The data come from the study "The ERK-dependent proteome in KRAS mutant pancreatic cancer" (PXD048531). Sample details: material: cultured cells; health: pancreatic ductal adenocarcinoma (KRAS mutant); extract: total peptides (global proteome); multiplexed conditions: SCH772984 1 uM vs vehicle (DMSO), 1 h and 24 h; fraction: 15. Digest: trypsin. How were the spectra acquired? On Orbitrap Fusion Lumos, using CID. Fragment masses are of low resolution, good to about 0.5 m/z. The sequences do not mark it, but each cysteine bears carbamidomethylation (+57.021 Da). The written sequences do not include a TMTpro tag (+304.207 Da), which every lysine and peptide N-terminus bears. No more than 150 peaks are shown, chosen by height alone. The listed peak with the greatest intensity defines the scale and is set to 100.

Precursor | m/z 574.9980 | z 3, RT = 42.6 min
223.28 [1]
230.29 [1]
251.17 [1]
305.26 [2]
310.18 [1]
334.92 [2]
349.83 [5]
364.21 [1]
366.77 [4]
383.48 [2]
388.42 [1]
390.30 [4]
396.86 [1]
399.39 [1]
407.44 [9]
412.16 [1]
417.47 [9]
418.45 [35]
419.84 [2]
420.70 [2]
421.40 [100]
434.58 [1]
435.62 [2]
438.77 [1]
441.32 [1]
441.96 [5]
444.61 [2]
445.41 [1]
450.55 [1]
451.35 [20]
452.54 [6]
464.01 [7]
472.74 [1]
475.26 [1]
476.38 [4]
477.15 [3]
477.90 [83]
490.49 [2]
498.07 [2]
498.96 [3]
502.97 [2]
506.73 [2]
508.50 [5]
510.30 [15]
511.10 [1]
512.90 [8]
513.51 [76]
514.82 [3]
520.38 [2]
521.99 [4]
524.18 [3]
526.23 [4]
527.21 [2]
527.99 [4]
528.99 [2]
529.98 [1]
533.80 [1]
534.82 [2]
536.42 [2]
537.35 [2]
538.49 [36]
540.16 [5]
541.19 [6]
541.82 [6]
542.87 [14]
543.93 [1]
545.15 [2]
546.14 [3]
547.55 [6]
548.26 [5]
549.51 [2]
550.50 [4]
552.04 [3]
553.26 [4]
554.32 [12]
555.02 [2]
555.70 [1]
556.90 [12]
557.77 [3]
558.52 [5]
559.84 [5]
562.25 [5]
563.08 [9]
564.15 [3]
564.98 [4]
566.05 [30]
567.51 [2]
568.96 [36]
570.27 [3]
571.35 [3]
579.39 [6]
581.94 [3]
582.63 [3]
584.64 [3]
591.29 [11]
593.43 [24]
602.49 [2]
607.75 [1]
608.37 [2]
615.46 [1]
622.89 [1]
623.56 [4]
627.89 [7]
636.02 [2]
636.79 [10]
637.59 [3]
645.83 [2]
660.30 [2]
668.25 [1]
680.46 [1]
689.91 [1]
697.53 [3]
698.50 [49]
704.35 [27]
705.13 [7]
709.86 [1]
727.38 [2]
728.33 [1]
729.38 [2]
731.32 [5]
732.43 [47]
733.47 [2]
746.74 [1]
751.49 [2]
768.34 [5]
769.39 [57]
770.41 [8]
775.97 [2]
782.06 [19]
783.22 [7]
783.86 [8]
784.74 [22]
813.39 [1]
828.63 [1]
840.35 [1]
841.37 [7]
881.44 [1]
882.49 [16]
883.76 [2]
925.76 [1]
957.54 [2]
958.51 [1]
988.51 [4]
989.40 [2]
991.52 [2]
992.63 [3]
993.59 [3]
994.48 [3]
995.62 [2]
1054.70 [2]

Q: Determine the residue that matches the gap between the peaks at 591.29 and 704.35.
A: Gap of 113.06 observed, consistent with residue mass 113.08 for leucine or isoleucine (L/I).

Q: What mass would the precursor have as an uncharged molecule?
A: 1721.972 Da = 3 × (m/z − 1.00728).

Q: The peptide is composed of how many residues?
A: The peptide is 10 residues long.

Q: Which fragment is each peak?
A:
421.40 b5^2
451.35 y1
452.54 y1 isotope
477.90 b6^2
510.30 y6^2
513.51 b7^2
538.49 y2
568.96 p-H2O^3
591.29 b3
593.43 b8^2 or y8-H2O^2
636.79 b9^2
698.50 y3
704.35 b4
769.39 y4
770.41 y4 isotope
882.49 y5

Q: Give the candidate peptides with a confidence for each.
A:
- NTALHLACSK, high, 99%

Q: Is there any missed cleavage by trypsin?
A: No.

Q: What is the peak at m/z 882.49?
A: The annotation at m/z 882.49 is y5, which stands for the last 5 residues (LACSK), charge 1+.

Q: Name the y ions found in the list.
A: y1, y2, y3, y4, y5 and y6.